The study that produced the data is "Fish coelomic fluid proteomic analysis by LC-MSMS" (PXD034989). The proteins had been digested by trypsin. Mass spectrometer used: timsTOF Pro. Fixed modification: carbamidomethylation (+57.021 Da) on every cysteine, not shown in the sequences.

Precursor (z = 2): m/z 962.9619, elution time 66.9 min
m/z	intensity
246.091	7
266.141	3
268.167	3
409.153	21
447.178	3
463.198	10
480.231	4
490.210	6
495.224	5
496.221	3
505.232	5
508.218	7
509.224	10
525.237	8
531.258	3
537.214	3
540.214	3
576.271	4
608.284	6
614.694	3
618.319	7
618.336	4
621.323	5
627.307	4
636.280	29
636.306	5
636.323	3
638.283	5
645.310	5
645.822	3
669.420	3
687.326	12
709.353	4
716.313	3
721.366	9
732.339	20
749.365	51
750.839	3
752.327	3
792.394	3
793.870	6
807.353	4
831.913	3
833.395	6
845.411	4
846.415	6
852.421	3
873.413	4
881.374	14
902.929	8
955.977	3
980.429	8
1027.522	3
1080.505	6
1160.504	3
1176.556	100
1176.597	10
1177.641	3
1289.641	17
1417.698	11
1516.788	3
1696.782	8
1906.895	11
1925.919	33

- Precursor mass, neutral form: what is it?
  Taking the proton mass 1.00728 off the m/z and then multiplying by 2 gives 1923.909 Da.

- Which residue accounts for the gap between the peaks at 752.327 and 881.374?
  They sit 129.047 apart, and that matches glutamate (E) (residue mass 129.043).

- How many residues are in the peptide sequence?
  The peptide has 16 residues.

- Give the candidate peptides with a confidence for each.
  1) MNYVQLPVVEQETCSK (0.99)

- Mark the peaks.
  b2 = 246.09 | b3 = 409.15 | a4 = 480.23 | b4-H2O = 490.21 | y4 = 495.22 | b4 = 508.22 | a5 = 608.28 | b5 = 636.28 | y11-H2O²⁺ = 636.32 | y12²⁺ = 709.35 | a6 = 721.37 | b6-NH3 = 732.34 | b6 = 749.37 | y6 = 752.33 | y14-NH3²⁺ = 831.91 | b7 = 846.42 | y7 = 881.37 | y8 = 980.43 | b9-NH3 = 1027.52 | y10 = 1176.56 | y11 = 1289.64 | y12 = 1417.70

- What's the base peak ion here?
  mz=1176.556; ion=y10; description=the last 10 residues (PVVEQETCSK), charge 1+

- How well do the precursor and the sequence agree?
  Since the calculated m/z is 962.9608, the error works out to +1.1 ppm.

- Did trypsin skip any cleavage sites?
  No missed sites.